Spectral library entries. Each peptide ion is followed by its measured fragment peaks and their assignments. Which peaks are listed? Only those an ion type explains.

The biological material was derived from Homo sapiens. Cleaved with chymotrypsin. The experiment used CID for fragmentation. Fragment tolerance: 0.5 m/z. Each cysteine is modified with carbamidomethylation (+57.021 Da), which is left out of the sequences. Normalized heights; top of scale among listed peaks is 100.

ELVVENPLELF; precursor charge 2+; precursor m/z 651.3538
-----
243.2;3 (b2)
279.2;21 (y2)
324.2;2 (b3-H2O)
342.2;5 (b3)
408.2;4 (y3)
423.3;3 (b4-H2O)
441.3;4 (b4)
503.4;4 (y4-H2O)
552.4;3 (b5-H2O)
570.3;29 (b5)
571.4;5 (b5 13C)
618.4;29 (y5)
619.4;6 (y5 13C)
642.5;4 (precursor-H2O++)
667.3;5 (b6-NH3)
684.4;20 (b6)
685.4;4 (b6 13C)
732.4;31 (y6)
733.4;8 (y6 13C)
861.4;7 (y7)
894.5;14 (b8)
895.5;3 (b8 13C)
960.5;9 (y8)
961.5;3 (y8 13C)
1005.5;7 (b9-H2O)
1023.5;100 (b9)
1024.5;31 (b9 13C)
1118.5;2 (b10-H2O)
1136.6;35 (b10)
1137.6;14 (b10 13C)
-----
Chance of being right: 99%

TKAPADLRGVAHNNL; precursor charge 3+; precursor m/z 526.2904
-----
212.2;2 (b2-H2O)
230.2;8 (b2)
301.2;5 (b3)
482.9;21 (b14+++)
497.5;78 (y9++ or y4)
505.6;3 (b10++)
566.3;3 (b6-H2O)
584.3;27 (b6)
585.3;6 (b6 13C)
639.1;48 (y12++)
666.5;8 (b13++)
674.6;100 (y13++)
-----
Chance of being right: 99%

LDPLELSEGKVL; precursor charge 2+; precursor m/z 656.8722
-----
342.3;21 (y3-NH3)
543.0;100 (y10++)
568.3;13 (b5)
591.5;89 (b11++ or y11-H2O++)
632.4;13 (y6)
647.8;21 (precursor-H2O++)
681.4;24 (b6)
745.4;8 (y7)
874.5;6 (y8)
1082.6;31 (b10)
1083.5;11 (b10 13C)
1084.6;14 (y10)
1181.6;20 (b11)
-----
Chance of being right: 99%